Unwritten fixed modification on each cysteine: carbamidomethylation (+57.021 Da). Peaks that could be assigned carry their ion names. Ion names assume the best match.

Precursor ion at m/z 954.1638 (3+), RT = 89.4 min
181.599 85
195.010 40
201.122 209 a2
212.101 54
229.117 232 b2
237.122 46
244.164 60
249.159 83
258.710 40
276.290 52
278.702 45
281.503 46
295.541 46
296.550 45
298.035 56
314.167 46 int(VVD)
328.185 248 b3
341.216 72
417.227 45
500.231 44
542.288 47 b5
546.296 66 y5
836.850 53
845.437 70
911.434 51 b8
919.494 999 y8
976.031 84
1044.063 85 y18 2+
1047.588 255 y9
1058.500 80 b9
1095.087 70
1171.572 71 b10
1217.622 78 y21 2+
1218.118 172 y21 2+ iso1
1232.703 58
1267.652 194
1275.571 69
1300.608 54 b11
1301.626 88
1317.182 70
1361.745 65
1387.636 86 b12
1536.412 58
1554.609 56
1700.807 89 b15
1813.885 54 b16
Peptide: DLVVDMTHFIESLEAIKPYIIGNSR, 0.99
Bond coverage: 14 of 24
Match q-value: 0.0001

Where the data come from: Enzyme: trypsin. Mass spectrometer: Orbitrap Fusion Lumos. Fragmentation method: HCD.